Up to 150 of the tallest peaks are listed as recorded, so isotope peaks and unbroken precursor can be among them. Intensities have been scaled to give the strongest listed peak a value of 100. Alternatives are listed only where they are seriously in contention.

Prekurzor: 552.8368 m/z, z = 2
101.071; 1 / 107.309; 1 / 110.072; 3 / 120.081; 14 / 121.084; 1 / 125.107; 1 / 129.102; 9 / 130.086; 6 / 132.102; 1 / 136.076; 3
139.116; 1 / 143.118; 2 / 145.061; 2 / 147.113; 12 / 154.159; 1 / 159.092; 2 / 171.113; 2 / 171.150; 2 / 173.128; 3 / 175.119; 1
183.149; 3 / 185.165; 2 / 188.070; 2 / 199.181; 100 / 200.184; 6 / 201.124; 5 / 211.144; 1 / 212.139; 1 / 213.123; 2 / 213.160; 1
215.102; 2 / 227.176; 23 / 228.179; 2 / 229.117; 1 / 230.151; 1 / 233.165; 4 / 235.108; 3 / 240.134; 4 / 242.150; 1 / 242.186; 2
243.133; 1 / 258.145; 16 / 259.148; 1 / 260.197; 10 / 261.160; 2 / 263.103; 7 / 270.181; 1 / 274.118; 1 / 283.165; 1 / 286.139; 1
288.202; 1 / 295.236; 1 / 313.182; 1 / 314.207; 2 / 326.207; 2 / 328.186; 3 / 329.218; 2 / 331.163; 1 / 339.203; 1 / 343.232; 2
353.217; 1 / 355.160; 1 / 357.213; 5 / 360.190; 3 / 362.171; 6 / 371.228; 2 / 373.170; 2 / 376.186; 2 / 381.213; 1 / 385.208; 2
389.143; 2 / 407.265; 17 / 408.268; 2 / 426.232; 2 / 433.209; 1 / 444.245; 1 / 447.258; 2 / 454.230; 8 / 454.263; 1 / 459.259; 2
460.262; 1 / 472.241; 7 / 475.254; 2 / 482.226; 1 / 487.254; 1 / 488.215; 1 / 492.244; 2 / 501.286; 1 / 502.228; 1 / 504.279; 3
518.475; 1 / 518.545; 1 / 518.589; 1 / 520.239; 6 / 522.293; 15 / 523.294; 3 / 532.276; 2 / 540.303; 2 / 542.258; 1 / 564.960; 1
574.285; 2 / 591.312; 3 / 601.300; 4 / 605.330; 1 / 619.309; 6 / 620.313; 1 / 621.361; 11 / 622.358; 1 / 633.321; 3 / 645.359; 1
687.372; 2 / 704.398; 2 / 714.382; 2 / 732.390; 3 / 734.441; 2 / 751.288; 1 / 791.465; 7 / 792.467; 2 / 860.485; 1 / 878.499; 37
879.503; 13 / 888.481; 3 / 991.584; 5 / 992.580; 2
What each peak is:
147.113 → y1+ +K
260.197 → y2+ +L
407.265 → y3+ +F
522.293 → y4+ +D
621.361 → y5+ +V
734.441 → y6+ +L
791.465 → y7+ +G
878.499 → y8+ +S
991.584 → y9+ +L
227.176 → b2+ +LL
314.207 → b3+ +S
371.228 → b4+ +G
129.102 → y1-H2O+
130.086 → y1-NH3+
242.186 → y2-H2O+
504.279 → y4-H2O+
860.485 → y8-H2O+
353.217 → b4-H2O+
199.181 → a2+
343.232 → a4+
143.118 → int GL-CO
145.061 → int SG
171.113 → int GL
173.128 → int LS-CO
185.165 → int LV-CO
201.124 → int LS
213.160 → int LV
215.102 → int VD
233.165 → int FL-CO
235.108 → int DF-CO
240.134 → int LSG-H2O
258.145 → int LSG
261.160 → int FL
263.103 → int DF
270.181 → int GLV
328.186 → int LVD
357.213 → int SGLV
362.171 → int VDF
376.186 → int DFL
385.208 → int GLVD
475.254 → int LVDF
120.081 → Imm-F
121.084 → Imm-F iso1
200.184 → a2+ iso1
228.179 → b2+ iso1
259.148 → int LSG iso1
408.268 → y3+ iso1
523.294 → y4+ iso1
622.358 → y5+ iso1
792.467 → y7+ iso1
879.503 → y8+ iso1
992.580 → y9+ iso1
Top candidate: LLSGLVDFLK
How sure: secure
PTMs: none; Chemical formula: C53H89N11O14; Calculated mass: 1103.6590 Da; Backbone bonds with an ion: 9 of 9; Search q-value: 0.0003; Residues the ladder does not order: none

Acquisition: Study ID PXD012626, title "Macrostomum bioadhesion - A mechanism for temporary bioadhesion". The biological source of the sample is Macrostomum lignano. Recorded for this sample: strain: DV1. Proteins were cut into peptides with trypsin. Spectra were acquired by HCD fragmentation; the instrument was Q Exactive.